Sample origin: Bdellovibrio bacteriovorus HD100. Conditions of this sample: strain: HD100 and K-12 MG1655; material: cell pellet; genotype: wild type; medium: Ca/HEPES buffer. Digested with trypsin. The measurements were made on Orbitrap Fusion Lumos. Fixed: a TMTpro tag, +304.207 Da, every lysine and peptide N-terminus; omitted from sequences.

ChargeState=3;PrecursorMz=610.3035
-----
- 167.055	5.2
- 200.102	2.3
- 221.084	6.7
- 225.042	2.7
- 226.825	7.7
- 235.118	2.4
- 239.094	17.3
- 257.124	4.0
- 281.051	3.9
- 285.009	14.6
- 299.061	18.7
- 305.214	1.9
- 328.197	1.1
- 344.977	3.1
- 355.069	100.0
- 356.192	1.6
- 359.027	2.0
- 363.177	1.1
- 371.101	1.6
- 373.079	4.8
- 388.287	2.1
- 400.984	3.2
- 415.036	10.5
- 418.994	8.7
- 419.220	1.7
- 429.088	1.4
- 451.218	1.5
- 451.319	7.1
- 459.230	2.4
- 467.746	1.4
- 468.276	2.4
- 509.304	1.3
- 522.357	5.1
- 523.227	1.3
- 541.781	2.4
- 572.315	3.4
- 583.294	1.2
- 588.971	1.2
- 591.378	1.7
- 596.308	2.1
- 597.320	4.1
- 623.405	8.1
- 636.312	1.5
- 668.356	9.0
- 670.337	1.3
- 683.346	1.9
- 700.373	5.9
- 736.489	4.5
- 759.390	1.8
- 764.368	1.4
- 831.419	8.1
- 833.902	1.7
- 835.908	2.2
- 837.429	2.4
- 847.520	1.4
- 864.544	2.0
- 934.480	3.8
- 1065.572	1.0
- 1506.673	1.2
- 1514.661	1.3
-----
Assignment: YEAYPHQLSGGM(ox)R - high
Monoisotopic mass: 1827.8899 Da; Error: -0.6 ppm; Matched intensity: 16%; Bond coverage: 8 of 12; Source protein: Putative oligopeptide transport system ATP-binding protein (appD, Q6ML33); Organism: Bdellovibrio bacteriovorus; Observed mass: 1827.889 Da; Stretches of unproven order: S9-R13
Marked peaks:
ion	m/z
whole tag	305.21
y8-CH4SO++	419.22
y8++	451.22
y5-CH4SO	459.23
b1	468.28
y5	523.23
y6-CH4SO	572.32
precursor-CH4SO+++	588.97
b2	597.32
y6	636.31
b3	668.36
y7-CH4SO	700.37
y7	764.37
b4	831.42
y8-CH4SO	837.43
y9-CH4SO	934.48